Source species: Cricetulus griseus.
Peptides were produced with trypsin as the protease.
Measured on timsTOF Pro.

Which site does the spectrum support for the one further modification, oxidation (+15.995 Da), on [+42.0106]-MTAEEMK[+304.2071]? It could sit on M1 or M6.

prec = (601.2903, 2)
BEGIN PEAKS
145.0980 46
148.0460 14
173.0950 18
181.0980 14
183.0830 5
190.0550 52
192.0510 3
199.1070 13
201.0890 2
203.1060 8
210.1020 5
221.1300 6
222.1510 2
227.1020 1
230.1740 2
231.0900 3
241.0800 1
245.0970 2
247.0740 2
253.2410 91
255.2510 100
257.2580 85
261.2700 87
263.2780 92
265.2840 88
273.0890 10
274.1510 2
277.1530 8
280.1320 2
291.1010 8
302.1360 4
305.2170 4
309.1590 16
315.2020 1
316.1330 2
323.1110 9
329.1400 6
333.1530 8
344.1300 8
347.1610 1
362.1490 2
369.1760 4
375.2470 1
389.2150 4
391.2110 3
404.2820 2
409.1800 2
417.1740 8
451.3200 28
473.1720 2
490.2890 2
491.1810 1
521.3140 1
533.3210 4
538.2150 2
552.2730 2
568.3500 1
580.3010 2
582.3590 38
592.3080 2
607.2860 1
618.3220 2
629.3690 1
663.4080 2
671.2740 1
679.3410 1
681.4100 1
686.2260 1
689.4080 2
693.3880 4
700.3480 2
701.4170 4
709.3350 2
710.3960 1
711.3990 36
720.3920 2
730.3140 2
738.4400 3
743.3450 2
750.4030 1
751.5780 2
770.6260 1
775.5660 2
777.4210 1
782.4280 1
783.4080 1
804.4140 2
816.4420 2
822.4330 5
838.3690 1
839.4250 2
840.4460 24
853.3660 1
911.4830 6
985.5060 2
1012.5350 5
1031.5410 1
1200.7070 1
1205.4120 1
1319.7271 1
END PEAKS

It is M1, and not M6, that fits b1 at 190.0550, y2 at 582.3590 and y3 at 711.3990. The modification lies on M1, hence [+42.0106]-M[+15.9949]TAEEMK[+304.2071].

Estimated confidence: very high
Peak assignments:
451.3200,y1
582.3590,y2
711.3990,y3
840.4460,y4
911.4830,y5
1012.5350,y6
190.0550,b1
291.1010,b2
491.1810,b4
693.3880,y3-H2O
822.4330,y4-H2O
227.1020,b2-CH4SO
273.0890,b2-H2O
344.1300,b3-H2O
473.1720,b4-H2O
302.1360,internal TAE
305.2170,whole tag